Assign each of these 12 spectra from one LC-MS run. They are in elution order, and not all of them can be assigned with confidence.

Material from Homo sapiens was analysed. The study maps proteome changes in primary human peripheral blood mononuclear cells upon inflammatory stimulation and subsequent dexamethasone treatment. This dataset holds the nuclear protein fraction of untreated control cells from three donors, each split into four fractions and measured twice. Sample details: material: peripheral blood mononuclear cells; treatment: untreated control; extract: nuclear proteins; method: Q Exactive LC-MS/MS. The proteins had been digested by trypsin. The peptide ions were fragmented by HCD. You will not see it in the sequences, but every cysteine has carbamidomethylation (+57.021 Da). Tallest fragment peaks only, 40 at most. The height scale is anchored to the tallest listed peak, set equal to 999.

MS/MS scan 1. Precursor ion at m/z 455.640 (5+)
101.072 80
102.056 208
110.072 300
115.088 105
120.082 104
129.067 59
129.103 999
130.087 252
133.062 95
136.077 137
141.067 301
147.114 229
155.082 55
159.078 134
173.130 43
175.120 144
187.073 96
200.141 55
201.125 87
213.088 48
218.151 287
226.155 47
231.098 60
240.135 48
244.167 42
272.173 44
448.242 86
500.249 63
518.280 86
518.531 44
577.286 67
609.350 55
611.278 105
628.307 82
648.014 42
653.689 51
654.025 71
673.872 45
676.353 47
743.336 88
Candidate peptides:
1. ADQDRLDLEERKKVETEAK at M+1 [0.90]
Modifications: none
Molecular formula: C94H161N29O36
Calculated monoisotopic mass: 2272.1659 Da
Intensity explained: 58%
Taxon: Homo sapiens
Assigned peaks: [(129.103, "y1-18"), (218.151, "y2"), (130.087, "y1-17"), (147.114, "y1"), (102.056, "imm(E)"), (159.078, "a2"), (187.073, "b2"), (201.125, "y2-17"), (448.242, "y4"), (101.072, "imm(Q)"), (654.025, "y16^3+ M+1"), (577.286, "y5"), (500.249, "int DRLD"), (609.350, "y10^2+"), (200.141, "y2-18"), (653.689, "y16^3+"), (676.353, "y6"), (673.872, "y11^2+")]

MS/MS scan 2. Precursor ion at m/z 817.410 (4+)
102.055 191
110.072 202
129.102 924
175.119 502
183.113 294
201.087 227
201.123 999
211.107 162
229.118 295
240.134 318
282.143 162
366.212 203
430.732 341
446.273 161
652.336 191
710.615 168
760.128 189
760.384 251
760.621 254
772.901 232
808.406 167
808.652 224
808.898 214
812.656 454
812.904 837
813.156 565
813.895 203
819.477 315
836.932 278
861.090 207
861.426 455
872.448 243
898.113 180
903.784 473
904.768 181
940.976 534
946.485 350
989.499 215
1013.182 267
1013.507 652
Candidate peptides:
1. EVAEKQEATRQDHAQQLATAAEEREASLR at M+1 [0.90]
Modifications: none
Molecular formula: C133H221N45O51
Calculated monoisotopic mass: 3264.6083 Da
Intensity explained: 69%
Taxon: Homo sapiens
Assigned peaks: [(201.123, "a2"), (812.904, "parent-17^4+"), (813.156, "parent-17^4+ M+1"), (940.976, "y17^2+"), (175.119, "y1"), (903.784, "y24^3+"), (861.426, "b15^2+"), (812.656, "parent-18^4+"), (946.485, "y25^3+"), (430.732, "y7^2+"), (229.118, "b2"), (836.932, "y15^2+"), (1013.182, "y27^3+"), (760.384, "y27^4+ M+1"), (872.448, "y16^2+"), (772.901, "y14^2+"), (201.087, "int AE"), (989.499, "y8"), (861.090, "y23^3+"), (366.212, "y6^2+"), (110.072, "imm(H)"), (102.055, "a1"), (652.336, "y12^2+"), (760.128, "y27^4+"), (282.143, "b3-18"), (211.107, "b2-18"), (446.273, "y4")]

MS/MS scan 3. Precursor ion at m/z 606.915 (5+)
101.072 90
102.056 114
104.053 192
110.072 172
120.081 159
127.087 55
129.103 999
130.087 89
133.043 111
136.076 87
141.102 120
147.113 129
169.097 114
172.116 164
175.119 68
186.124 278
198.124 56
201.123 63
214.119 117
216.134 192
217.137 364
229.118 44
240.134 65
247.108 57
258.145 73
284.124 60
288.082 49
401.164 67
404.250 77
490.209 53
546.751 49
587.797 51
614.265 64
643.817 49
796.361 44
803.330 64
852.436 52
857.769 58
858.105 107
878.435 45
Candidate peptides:
1. MISKPADSQDVHELVLSKEDFEKKEK [0.60]
Assigned peaks: [(129.103, "y1-18"), (217.137, "a2"), (104.053, "imm(M)"), (110.072, "imm(H)"), (120.081, "imm(F)"), (147.113, "y1"), (102.056, "imm(E)"), (858.105, "y22^3+ M+1"), (101.072, "imm(Q)"), (130.087, "y1-17"), (404.250, "y3"), (258.145, "y2-18"), (284.124, "int PAD"), (857.769, "y22^3+")]

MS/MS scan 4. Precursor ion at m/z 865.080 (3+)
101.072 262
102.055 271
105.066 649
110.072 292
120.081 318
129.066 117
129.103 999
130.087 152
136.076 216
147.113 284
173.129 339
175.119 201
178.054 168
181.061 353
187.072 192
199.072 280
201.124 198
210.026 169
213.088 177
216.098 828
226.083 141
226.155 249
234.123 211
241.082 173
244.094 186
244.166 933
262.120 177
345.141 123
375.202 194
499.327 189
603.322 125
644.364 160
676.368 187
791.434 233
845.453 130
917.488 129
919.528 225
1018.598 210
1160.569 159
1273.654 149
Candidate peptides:
1. SQEGENEEGSEGELVVKFGETLPK at M+1 [0.60]
2. SQEGEN[Deamidated]EEGSEGELVVKFGETLPK [0.30]
The extra dalton could be deamidation or an isotope peak.
Taxon: Homo sapiens
Assigned peaks under the best match: [(129.103, "y1-18"), (244.166, "y2"), (216.098, "b2"), (120.081, "imm(F)"), (147.113, "y1"), (199.072, "b2-17"), (102.055, "imm(E)"), (101.072, "imm(Q)"), (226.155, "y2-18"), (791.434, "y7"), (919.528, "y8"), (1018.598, "y9"), (644.364, "y6"), (130.087, "y1-17"), (845.453, "y16^2+"), (345.141, "b3")]

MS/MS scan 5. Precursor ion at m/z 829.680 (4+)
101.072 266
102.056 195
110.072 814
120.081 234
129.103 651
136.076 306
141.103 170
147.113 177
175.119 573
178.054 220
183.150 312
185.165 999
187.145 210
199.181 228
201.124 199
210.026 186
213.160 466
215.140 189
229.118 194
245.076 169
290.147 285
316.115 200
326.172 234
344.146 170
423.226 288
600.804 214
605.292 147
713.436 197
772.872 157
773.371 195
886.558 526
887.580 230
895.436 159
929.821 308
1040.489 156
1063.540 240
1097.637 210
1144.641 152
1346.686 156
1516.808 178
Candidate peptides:
1. IVEDAPPIDLQAEAQHASGEVEEPPRYLLK at M+1 [0.60]
Assigned peaks: [(185.165, "a2"), (110.072, "imm(H)"), (129.103, "y1-18"), (886.558, "y7"), (213.160, "b2"), (929.821, "y25^3+"), (136.076, "imm(Y)"), (423.226, "int PPID"), (101.072, "imm(Q)"), (326.172, "int PID"), (187.145, "y3^2+"), (316.115, "int EDA"), (102.056, "imm(E)"), (1516.808, "y13"), (147.113, "y1"), (344.146, "int VED"), (1144.641, "y9")]

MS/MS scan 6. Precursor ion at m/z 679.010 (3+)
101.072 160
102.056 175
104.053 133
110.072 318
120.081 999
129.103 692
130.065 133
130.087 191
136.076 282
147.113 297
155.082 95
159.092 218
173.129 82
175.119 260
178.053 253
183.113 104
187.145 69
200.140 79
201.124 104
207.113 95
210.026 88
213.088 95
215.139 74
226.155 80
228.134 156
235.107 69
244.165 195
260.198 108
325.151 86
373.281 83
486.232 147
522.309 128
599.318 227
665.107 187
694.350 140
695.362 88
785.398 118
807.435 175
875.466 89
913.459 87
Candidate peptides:
1. RAEEIWQQ[Deamidated]SVIGDYLAR [0.80]
2. RAEEIWQQSVIGDYLAR at M+1 [0.10]
3. LNNPGSTVFTEDCNILLK [0.05]
Taxon: Homo sapiens
Assigned peaks under the best match: [(136.076, "imm(Y)"), (175.119, "y1"), (599.318, "b5"), (159.092, "imm(W)"), (807.435, "y7"), (102.056, "imm(E)"), (101.072, "imm(Q)"), (486.232, "b4"), (694.350, "y6"), (522.309, "y4"), (785.398, "b6"), (913.459, "b7"), (235.107, "b4-17^2+")]

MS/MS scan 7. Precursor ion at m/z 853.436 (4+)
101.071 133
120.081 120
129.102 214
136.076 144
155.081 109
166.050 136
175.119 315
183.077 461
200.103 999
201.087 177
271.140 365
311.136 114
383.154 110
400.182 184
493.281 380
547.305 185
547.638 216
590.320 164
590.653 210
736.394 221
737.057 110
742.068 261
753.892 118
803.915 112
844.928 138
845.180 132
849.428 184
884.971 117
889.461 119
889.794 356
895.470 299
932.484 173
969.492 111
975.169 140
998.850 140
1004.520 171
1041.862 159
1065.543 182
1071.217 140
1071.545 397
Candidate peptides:
1. AQAEAQQPTFDALRDELRGAQEVGERLQQR [0.90]
Modifications: none
Molecular formula: C142H232N48O50
Calculated monoisotopic mass: 3409.7087 Da
Intensity explained: 63%
Taxon: Homo sapiens
Assigned peaks: [(200.103, "b2"), (183.077, "b2-17"), (1071.545, "y28^3+ M+1"), (493.281, "y8^2+"), (271.140, "b3"), (175.119, "y1"), (895.470, "y23^3+"), (742.068, "y19^3+"), (547.638, "y14^3+ M+1"), (590.653, "y15^3+ M+1"), (547.305, "y14^3+"), (400.182, "b4"), (201.087, "int AE"), (1004.520, "y26^3+"), (590.320, "y15^3+"), (1071.217, "y28^3+"), (101.071, "imm(Q)"), (120.081, "imm(F)"), (884.971, "y15^2+"), (383.154, "b4-17")]

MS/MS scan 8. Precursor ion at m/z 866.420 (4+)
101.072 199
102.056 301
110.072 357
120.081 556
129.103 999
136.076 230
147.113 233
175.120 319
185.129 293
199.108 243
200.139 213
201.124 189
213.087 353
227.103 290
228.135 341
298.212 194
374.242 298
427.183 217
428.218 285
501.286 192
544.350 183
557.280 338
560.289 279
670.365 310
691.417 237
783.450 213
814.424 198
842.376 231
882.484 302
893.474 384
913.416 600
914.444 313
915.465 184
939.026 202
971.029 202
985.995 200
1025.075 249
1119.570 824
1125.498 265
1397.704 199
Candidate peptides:
1. GSEVGFHGAAPDISVKGPAFNM[Oxidation]ASPESDFGINLK [0.90]
Modifications: oxidation on M22
Molecular formula: C153H232N40O50S
Calculated monoisotopic mass: 3461.6562 Da
Intensity explained: 47%
Taxon: Homo sapiens
Assigned peaks: [(129.103, "y1-18"), (1119.570, "y10"), (913.416, "b10"), (120.081, "imm(F)"), (893.474, "y8"), (110.072, "imm(H)"), (102.056, "imm(E)"), (374.242, "y3"), (560.289, "y10^2+"), (1125.498, "b12"), (691.417, "y6"), (147.113, "y1"), (842.376, "b9"), (544.350, "y5")]

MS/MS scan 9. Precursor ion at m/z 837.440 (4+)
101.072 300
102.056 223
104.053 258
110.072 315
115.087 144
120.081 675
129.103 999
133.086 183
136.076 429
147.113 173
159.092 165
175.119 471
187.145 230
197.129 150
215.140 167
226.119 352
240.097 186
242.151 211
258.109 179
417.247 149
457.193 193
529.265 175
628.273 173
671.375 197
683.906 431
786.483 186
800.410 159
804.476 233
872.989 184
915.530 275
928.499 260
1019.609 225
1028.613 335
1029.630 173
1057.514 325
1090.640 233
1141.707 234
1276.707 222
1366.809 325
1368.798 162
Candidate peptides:
1. KTQAEIEQEMATLQYTNPQLLEQLKIER at M+1 [0.90]
Modifications: none
Molecular formula: C145H241N39O49S
Calculated monoisotopic mass: 3344.7286 Da
Intensity explained: 60%
Taxon: Homo sapiens
Assigned peaks: [(175.119, "y1"), (683.906, "y11^2+"), (136.076, "imm(Y)"), (226.119, "int PQ"), (1028.613, "y8"), (1366.809, "y11"), (1057.514, "b9"), (101.072, "imm(Q)"), (915.530, "y7"), (928.499, "y15-17^2+"), (104.053, "imm(M)"), (1141.707, "y9"), (187.145, "int TL-28"), (102.056, "imm(E)"), (242.151, "int LQ"), (671.375, "b6"), (240.097, "int EQ-18"), (786.483, "y6"), (872.989, "y14^2+"), (258.109, "int EQ"), (529.265, "b9^2+"), (215.140, "int TL"), (800.410, "b7"), (197.129, "int TL-18"), (417.247, "y3")]

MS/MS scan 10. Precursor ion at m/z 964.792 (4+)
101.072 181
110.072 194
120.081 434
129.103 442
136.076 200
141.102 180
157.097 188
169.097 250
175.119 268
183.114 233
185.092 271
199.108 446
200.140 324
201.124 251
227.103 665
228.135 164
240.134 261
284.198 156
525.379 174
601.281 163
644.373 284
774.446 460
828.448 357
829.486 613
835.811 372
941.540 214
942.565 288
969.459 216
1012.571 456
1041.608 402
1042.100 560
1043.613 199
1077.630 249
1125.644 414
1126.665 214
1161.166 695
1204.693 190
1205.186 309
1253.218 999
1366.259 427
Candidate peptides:
1. LSAEAEKVLALPEPSPAAPTLRSELELTLGKLEQVR [0.90]
Modifications: none
Molecular formula: C171H291N45O55
Calculated monoisotopic mass: 3855.1357 Da
Intensity explained: 80%
Taxon: Homo sapiens
Assigned peaks: [(1253.218, "y23^2+"), (1161.166, "y21^2+"), (227.103, "int PE"), (829.486, "y7"), (774.446, "y21^3+"), (1012.571, "b10"), (199.108, "int PT"), (1366.259, "y25^2+"), (1125.644, "b11"), (1041.608, "y18^2+"), (835.811, "y23^3+"), (828.448, "b8"), (200.140, "int QV-28"), (1205.186, "y22^2+ M+1"), (942.565, "y8"), (644.373, "y5"), (185.092, "int PS"), (175.119, "y1"), (240.134, "int PAA"), (201.124, "b2"), (169.097, "int PA"), (183.114, "b2-18"), (941.540, "b9"), (1043.613, "y9"), (1204.693, "y22^2+"), (157.097, "int PS-28"), (101.072, "imm(Q)"), (141.102, "int PA-28"), (228.135, "int QV"), (601.281, "b6"), (284.198, "int VLA")]

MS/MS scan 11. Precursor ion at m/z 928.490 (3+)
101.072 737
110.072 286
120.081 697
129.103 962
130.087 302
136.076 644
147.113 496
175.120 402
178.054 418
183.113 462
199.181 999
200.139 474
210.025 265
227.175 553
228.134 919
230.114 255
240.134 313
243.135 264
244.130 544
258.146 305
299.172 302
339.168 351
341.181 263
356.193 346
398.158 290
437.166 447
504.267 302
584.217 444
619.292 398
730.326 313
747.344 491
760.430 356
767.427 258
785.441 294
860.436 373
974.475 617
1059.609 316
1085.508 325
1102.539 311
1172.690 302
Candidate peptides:
1. LLTGSLEAVQVQVDNLQNLQDDLEK at M+1 [0.90]
Modifications: none
Molecular formula: C119H200N32O44
Calculated monoisotopic mass: 2781.4396 Da
Intensity explained: 50%
Taxon: Homo sapiens
Assigned peaks: [(199.181, "a2"), (129.103, "y1-18"), (101.072, "imm(Q)"), (974.475, "y8"), (227.175, "b2"), (147.113, "y1"), (747.344, "y6"), (619.292, "y5"), (860.436, "y7"), (356.193, "int QVQ"), (1085.508, "y9-17"), (730.326, "y6-17"), (1102.539, "y9"), (258.146, "y2-18"), (504.267, "y4"), (130.087, "y1-17"), (299.172, "int AVQ"), (785.441, "b8"), (767.427, "b8-18")]

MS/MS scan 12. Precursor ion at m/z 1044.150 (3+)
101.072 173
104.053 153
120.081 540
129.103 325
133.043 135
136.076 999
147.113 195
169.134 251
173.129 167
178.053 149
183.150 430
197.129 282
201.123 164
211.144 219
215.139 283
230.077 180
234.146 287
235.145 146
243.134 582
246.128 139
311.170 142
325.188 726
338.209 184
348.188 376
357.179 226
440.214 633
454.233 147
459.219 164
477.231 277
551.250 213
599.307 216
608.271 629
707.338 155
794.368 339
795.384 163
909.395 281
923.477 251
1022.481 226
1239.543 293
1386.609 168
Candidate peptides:
1. ELLENPVQPINDMSYFGCLDSVMENSK at M+1 [0.90]
Modifications: only the fixed ones
Molecular formula: C134H209N33O47S3
Calculated monoisotopic mass: 3128.4141 Da
Intensity explained: 90%
Taxon: Homo sapiens
Assigned peaks: [(136.076, "imm(Y)"), (325.188, "int PVQ"), (440.214, "int ENPV"), (608.271, "y5"), (243.134, "b2"), (120.081, "imm(F)"), (183.150, "int PI-28"), (348.188, "y3"), (794.368, "y7"), (129.103, "y1-18"), (1239.543, "y11"), (234.146, "y2"), (215.139, "a2"), (197.129, "int PV"), (909.395, "y8"), (477.231, "y4"), (169.134, "int PV-28"), (923.477, "b8"), (357.179, "int LEN"), (1022.481, "y9"), (211.144, "int PI"), (599.307, "b5"), (147.113, "y1"), (338.209, "b3-18"), (230.077, "int ND"), (101.072, "imm(Q)"), (1386.609, "y12"), (459.219, "y4-18"), (707.338, "y6"), (104.053, "imm(M)"), (454.233, "int LENP"), (311.170, "int NPV"), (133.043, "imm(C(cam))")]